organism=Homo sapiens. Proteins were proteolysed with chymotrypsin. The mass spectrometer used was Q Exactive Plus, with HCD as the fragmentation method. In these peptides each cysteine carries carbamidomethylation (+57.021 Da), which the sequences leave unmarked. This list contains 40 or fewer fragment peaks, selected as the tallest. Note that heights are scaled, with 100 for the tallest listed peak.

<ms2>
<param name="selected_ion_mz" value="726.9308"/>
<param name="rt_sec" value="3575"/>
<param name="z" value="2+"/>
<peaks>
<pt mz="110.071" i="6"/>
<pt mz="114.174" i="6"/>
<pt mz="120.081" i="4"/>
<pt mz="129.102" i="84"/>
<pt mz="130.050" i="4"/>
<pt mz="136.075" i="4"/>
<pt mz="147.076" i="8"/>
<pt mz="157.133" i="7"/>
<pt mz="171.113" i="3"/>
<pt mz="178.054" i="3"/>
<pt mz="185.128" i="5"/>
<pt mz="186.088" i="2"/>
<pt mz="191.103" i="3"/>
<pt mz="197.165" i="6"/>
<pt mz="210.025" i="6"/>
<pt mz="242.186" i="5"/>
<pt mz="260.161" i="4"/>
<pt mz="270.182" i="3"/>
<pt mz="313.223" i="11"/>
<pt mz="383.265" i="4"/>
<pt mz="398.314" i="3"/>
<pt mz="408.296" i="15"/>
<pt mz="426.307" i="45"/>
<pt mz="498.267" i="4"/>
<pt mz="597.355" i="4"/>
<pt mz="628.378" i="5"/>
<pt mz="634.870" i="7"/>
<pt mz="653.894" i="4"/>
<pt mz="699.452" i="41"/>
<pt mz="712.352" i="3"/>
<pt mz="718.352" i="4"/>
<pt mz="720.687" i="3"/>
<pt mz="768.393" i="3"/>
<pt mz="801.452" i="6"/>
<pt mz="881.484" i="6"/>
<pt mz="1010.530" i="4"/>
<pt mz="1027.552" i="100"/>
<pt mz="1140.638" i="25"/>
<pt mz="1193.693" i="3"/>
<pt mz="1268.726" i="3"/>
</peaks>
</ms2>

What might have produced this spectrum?
ALKLPETRGQVLQ
Estimated confidence: 99%

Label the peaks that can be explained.
147.076 [y1]; 260.161 [y2]; 801.452 [y7]; 1027.552 [y9]; 1140.638 [y10]; 1268.726 [y11]; 634.870 [y11(2+)]; 185.128 [b2]; 313.223 [b3]; 426.307 [b4]; 1193.693 [b11]; 597.355 [b11(2+)]; 653.894 [b12(2+)]; 130.050 [y1-NH3]; 1010.530 [y9-NH3]; 408.296 [b4-H2O]; 157.133 [a2]; 398.314 [a4]; 186.088 [internal GQ]; 242.186 [internal LK]